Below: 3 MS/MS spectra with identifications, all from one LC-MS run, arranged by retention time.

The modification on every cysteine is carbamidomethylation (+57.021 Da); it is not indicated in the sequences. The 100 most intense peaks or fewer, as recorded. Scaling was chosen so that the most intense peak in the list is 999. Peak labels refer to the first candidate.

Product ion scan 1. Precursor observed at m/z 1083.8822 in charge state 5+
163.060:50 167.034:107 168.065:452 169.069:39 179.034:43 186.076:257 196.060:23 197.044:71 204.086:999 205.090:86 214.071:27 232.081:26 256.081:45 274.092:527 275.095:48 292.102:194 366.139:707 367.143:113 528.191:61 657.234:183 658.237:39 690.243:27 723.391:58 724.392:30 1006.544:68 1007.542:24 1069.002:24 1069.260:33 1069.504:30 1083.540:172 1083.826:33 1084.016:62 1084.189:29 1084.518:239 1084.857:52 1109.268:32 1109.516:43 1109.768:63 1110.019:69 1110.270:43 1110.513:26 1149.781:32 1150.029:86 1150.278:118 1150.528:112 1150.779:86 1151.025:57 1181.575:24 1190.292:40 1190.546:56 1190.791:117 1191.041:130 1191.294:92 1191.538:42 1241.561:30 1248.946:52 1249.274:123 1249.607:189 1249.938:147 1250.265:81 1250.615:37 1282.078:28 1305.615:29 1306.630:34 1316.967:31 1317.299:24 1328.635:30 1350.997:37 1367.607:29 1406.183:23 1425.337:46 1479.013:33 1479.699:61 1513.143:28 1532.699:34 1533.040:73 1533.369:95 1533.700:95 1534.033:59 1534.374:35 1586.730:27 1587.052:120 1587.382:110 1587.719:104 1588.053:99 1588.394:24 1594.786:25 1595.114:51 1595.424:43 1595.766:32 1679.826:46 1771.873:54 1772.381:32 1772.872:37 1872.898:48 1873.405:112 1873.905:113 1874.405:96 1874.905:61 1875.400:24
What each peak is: 723.391 y6, 1006.544 y9 +PSV, 1305.615 y24++, 168.065 HexNAc-2H2O oxonium, 186.076 HexNAc-H2O oxonium, 204.086 HexNAc oxonium, 274.092 NeuAc-H2O oxonium, 292.102 NeuAc oxonium, 366.139 HexHexNAc oxonium, 528.191 Hex2HexNAc oxonium, 657.234 HexHexNAcNeuAc oxonium, 1109.268 Y5++++, 1248.946 Y1+++, 1872.898 Y1++, 169.069 HexNAc-2H2O oxonium 13C, 205.090 HexNAc oxonium 13C, 275.095 NeuAc-H2O oxonium 13C, 367.143 HexHexNAc oxonium 13C, 658.237 HexHexNAcNeuAc oxonium 13C, 724.392 y6 13C, 1007.542 y9 13C, 1109.516 Y5++++ 13C, 1109.768 Y5++++ 13C2, 1110.019 Y5++++ 13C3, 1249.274 Y1+++ 13C, 1249.607 Y1+++ 13C2, 1249.938 Y1+++ 13C3, 1873.405 Y1++ 13C, 1873.905 Y1++ 13C2, 1874.405 Y1++ 13C3
Best candidate: SLGNVN[+1872.6505]FTVSAEALESQELCGTEVPSVPEHGRK with an M+1 precursor
Confidence: strong
Could also be: none found
Modified residues: an N-glycan of composition HexNAc3Hex6NeuAc1 on N6

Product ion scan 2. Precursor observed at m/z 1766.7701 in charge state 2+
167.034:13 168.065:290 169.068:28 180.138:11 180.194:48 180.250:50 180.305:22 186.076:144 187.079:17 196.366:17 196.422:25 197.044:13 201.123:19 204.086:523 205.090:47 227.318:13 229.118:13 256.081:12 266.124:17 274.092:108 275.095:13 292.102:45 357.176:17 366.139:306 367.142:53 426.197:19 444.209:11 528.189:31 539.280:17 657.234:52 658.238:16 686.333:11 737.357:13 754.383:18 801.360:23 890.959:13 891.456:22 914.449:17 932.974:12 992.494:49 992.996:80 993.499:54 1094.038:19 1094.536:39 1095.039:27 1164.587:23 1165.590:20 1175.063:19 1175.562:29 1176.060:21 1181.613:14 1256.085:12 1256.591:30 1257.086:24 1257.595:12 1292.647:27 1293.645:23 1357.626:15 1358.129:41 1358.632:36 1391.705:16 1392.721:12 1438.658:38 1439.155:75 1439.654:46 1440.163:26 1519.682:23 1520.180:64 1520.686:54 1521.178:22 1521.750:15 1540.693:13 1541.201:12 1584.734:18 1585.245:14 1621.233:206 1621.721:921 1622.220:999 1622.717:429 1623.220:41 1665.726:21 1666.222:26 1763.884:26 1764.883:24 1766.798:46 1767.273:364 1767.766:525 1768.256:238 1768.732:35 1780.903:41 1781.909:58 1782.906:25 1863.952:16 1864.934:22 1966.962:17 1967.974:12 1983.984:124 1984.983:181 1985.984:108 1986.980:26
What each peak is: 754.383 y6, 229.118 b2 +DL, 357.176 b3 +Q, 444.209 b4 +S, 686.333 b6 +LE, 801.360 b7 +D, 914.449 b8 +I, 1164.587 b10 +LH, 1292.647 b11 +Q, 1391.705 b12 +V, 737.357 y6-NH3, 426.197 b4-H2O, 539.280 b5-H2O, 201.123 a2, 168.065 HexNAc-2H2O oxonium, 186.076 HexNAc-H2O oxonium, 204.086 HexNAc oxonium, 274.092 NeuAc-H2O oxonium, 292.102 NeuAc oxonium, 366.139 HexHexNAc oxonium, 528.189 Hex2HexNAc oxonium, 657.234 HexHexNAcNeuAc oxonium, 890.959 Y0++, 992.494 Y1++, 1094.038 Y2++, 1175.063 Y3++, 1256.085 Y4++, 1780.903 Y0, 1983.984 Y1, 266.124 int(HQ), 169.068 HexNAc-2H2O oxonium 13C, 187.079 HexNAc-H2O oxonium 13C, 205.090 HexNAc oxonium 13C, 275.095 NeuAc-H2O oxonium 13C, 367.142 HexHexNAc oxonium 13C, 658.238 HexHexNAcNeuAc oxonium 13C, 891.456 Y0++ 13C, 992.996 Y1++ 13C, 993.499 Y1++ 13C2, 1094.536 Y2++ 13C, 1095.039 Y2++ 13C2, 1165.590 b10 13C, 1175.562 Y3++ 13C, 1176.060 Y3++ 13C2, 1256.591 Y4++ 13C, 1257.086 Y4++ 13C2, 1257.595 Y4++ 13C3, 1293.645 b11 13C, 1781.909 Y0 13C, 1782.906 Y0 13C2, 1984.983 Y1 13C, 1985.984 Y1 13C2, 1986.980 Y1 13C3
Best candidate: DLQSLEDILHQVEN[+1751.6242]K
Confidence: strong
Could also be: none found
Modified residues: an N-glycan of composition HexNAc4Hex4NeuAc1 on N14

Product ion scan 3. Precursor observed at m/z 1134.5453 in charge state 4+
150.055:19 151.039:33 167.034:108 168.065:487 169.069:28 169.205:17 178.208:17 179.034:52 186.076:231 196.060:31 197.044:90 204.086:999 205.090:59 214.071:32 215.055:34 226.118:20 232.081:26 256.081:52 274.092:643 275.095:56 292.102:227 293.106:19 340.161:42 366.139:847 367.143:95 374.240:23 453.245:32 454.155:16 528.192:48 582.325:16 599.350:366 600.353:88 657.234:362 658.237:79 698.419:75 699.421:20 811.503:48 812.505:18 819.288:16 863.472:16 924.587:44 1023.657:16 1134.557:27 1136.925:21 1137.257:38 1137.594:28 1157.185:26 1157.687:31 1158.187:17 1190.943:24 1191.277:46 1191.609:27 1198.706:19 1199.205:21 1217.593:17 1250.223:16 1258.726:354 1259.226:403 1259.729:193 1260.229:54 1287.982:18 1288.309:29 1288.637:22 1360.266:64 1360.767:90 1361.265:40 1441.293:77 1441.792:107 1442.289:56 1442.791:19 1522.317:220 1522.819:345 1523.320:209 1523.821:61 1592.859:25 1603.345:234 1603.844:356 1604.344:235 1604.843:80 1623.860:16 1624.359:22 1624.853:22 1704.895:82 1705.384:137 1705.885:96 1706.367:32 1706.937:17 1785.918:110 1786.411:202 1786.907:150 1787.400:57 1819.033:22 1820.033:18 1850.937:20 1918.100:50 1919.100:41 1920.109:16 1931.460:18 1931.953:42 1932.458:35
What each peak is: 374.240 y3 +NLK, 599.350 y5 +PQ, 698.419 y6 +V, 811.503 y7 +L, 924.587 y8 +I, 1023.657 y9 +V, 863.472 b8, 582.325 y5-NH3, 168.065 HexNAc-2H2O oxonium, 186.076 HexNAc-H2O oxonium, 204.086 HexNAc oxonium, 274.092 NeuAc-H2O oxonium, 292.102 NeuAc oxonium, 366.139 HexHexNAc oxonium, 528.192 Hex2HexNAc oxonium, 657.234 HexHexNAcNeuAc oxonium, 1157.185 Y0++, 1258.726 Y1++, 1360.266 Y2++, 1441.293 Y3++, 1522.317 Y4++, 1603.345 Y5++, 226.118 int(PQ), 340.161 int(PQN), 453.245 int(PQNL), 169.069 HexNAc-2H2O oxonium 13C, 205.090 HexNAc oxonium 13C, 275.095 NeuAc-H2O oxonium 13C, 293.106 NeuAc oxonium 13C, 367.143 HexHexNAc oxonium 13C, 600.353 y5 13C, 658.237 HexHexNAcNeuAc oxonium 13C, 699.421 y6 13C, 812.505 y7 13C, 1157.687 Y0++ 13C, 1158.187 Y0++ 13C2, 1259.226 Y1++ 13C, 1259.729 Y1++ 13C2, 1260.229 Y1++ 13C3, 1360.767 Y2++ 13C, 1361.265 Y2++ 13C2, 1441.792 Y3++ 13C, 1442.289 Y3++ 13C2, 1442.791 Y3++ 13C3, 1522.819 Y4++ 13C, 1523.320 Y4++ 13C2, 1523.821 Y4++ 13C3, 1603.844 Y5++ 13C, 1604.344 Y5++ 13C2, 1604.843 Y5++ 13C3
Best candidate: VGQLQLSHNLSLVILVPQNLK plus an N-glycan near 2222 Da; its composition is open
Confidence: strong
Could also be: none found

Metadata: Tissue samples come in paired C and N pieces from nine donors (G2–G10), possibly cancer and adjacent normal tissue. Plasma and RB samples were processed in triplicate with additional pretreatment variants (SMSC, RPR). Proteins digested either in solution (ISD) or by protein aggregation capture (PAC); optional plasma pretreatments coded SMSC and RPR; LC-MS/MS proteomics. Recorded for this sample: material: plasma. The proteins were cleaved with trypsin. Ion dissociation was performed by HCD.